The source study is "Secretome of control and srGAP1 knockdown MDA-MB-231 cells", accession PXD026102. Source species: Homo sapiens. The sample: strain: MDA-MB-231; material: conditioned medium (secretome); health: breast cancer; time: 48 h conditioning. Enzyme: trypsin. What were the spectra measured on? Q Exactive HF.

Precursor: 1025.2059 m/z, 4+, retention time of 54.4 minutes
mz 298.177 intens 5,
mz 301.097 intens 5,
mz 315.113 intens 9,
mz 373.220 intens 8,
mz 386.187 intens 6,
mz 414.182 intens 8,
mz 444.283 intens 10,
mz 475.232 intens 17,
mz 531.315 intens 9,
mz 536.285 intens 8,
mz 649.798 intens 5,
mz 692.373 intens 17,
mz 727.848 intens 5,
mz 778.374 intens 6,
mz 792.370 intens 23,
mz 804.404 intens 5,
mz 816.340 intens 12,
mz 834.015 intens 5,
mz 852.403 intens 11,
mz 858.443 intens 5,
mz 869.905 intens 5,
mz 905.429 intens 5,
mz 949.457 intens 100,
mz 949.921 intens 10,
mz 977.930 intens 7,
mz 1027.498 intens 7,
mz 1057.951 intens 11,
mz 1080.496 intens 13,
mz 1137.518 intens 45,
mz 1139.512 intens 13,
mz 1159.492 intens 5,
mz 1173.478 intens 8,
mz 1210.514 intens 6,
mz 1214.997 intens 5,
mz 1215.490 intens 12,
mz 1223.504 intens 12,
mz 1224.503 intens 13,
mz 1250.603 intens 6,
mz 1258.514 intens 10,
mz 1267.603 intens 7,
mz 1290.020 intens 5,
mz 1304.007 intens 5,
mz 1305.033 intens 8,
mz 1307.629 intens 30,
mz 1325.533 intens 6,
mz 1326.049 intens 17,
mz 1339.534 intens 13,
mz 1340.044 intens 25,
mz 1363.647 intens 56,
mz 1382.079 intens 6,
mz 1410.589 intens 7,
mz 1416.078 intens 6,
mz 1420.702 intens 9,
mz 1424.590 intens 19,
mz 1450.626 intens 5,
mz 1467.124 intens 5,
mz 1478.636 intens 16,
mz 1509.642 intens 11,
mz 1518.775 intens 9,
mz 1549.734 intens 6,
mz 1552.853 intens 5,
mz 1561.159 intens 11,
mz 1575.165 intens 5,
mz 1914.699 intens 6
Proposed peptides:
1) C[+57.0215]R[+0.9840]PPVGC[+57.0215]EELVREPGC[+57.0215]GC[+57.0215]C[+57.0215]ATC[+57.0215]ALGLGMPC[+57.0215]GVYTPR (prob. 15%)
2) C[+57.0215]RPPVGC[+57.0215]EELVR[+0.9840]EPGC[+57.0215]GC[+57.0215]C[+57.0215]ATC[+57.0215]ALGLGMPC[+57.0215]GVYTPR (prob. 10%)
Identified fragments (top candidate): 949.457 y8 | 1137.518 y10 | 1307.629 y12 | 1340.044 b23(2+) M+1 | 792.370 b13(2+) | 1424.590 b25(2+) | 692.373 y6 | 475.232 y8(2+) | 1339.534 b23(2+) | 1080.496 y9 | 1215.490 b21-NH3(2+) | 816.340 b21(3+) | 852.403 y7 | 1057.951 b18(2+) | 1509.642 b27(2+) | 1420.702 y13 | 315.113 PGC[+57.0215] internal | 373.220 y3 | 536.285 y4 | 1173.478 b20(2+) | 414.182 PVGC[+57.0215] internal | 977.930 b17(2+) | 1250.603 y11 | 1416.078 b25-NH3(2+) | 649.798 b11(2+) | 1575.165 b28(2+) | 301.097 b2-NH3 | 1214.997 b21-H2O(2+) | 727.848 b12(2+)